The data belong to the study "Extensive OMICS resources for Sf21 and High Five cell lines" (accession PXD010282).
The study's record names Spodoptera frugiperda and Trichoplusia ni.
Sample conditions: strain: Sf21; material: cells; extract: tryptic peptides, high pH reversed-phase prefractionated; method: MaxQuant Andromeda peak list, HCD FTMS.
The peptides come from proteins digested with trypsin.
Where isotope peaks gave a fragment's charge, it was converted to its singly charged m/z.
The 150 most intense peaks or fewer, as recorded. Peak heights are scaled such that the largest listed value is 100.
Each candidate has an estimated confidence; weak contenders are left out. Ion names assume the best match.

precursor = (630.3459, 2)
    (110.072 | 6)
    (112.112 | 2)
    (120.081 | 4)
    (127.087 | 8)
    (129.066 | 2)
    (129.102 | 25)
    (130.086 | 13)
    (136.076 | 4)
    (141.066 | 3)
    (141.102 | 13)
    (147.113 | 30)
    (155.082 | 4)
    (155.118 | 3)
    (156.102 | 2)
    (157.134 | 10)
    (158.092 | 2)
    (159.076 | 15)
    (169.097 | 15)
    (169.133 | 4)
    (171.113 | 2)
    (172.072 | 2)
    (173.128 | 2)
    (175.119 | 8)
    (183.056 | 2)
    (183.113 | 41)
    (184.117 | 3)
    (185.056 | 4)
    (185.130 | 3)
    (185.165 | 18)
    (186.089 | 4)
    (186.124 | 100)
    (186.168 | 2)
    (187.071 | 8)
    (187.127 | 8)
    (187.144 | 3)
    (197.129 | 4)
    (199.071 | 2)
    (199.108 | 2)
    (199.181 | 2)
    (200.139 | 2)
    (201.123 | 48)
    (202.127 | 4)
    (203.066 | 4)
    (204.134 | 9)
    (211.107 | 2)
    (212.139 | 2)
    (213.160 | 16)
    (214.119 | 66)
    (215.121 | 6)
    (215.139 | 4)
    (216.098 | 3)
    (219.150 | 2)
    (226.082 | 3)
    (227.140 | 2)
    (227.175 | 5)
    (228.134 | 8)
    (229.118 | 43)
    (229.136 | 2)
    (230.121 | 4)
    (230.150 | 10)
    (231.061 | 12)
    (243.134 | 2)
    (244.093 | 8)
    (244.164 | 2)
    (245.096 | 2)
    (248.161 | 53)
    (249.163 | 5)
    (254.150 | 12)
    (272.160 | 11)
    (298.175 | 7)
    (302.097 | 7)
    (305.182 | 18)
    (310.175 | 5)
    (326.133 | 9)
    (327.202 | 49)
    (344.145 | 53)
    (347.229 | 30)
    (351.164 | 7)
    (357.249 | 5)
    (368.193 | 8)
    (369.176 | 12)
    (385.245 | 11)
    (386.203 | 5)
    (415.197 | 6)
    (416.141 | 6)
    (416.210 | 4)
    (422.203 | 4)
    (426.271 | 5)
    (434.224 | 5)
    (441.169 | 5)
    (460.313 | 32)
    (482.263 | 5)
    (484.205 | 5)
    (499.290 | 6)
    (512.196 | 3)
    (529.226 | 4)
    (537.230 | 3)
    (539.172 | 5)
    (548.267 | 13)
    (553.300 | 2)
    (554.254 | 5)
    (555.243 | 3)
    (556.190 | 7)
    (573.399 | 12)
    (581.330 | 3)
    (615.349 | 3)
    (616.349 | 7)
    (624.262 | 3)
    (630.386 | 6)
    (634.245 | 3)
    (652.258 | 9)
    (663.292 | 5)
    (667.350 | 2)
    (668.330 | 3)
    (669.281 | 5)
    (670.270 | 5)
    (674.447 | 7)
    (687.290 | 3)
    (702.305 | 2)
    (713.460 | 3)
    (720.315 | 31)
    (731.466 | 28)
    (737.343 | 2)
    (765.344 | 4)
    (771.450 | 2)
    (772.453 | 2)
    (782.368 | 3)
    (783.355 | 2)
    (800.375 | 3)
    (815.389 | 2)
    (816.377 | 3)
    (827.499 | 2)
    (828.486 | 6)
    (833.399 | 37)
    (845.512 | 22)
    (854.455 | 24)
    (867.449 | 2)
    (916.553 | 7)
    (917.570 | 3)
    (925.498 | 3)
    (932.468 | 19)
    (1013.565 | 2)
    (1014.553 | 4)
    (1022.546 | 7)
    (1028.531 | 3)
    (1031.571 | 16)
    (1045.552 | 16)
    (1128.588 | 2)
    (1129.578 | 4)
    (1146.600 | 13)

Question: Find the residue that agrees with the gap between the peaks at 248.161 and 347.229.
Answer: The gap comes to 99.068. The residue that fits is valine (V), residue mass 99.068.

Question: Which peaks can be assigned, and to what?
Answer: 147.113 (y1 +K), 248.161 (y2 +T), 347.229 (y3 +V), 460.313 (y4 +L), 573.399 (y5 +I), 674.447 (y6 +T), 731.466 (y7 +G), 845.512 (y8 +N), 916.553 (y9 +A), 1031.571 (y10 +D), 1146.600 (y11 +D), 229.118 (b2 +LD), 344.145 (b3 +D), 529.226 (b5 +AN), 687.290 (b7 +GT), 800.375 (b8 +I), 129.102 (y1-H2O), 130.086 (y1-NH3), 230.150 (y2-H2O), 713.460 (y7-H2O), 827.499 (y8-H2O), 828.486 (y8-NH3), 1013.565 (y10-H2O), 1014.553 (y10-NH3), 1128.588 (y11-H2O), 1129.578 (y11-NH3), 211.107 (b2-H2O), 326.133 (b3-H2O), 512.196 (b5-NH3), 669.281 (b7-H2O), 670.270 (b7-NH3), 782.368 (b8-H2O), 783.355 (b8-NH3), 201.123 (a2), 254.150 (internal-GTI-H2O), 272.160 (internal-GTI), 302.097 (internal-DDA), 385.245 (internal-GTIL), 386.203 (internal-NGTI), 416.141 (internal-DDAN), 202.127 (a2 isotope), 230.121 (b2 isotope), 249.163 (y2 isotope)

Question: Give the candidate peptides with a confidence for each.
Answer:
#1 LDDANGTILVTK - firm, 99%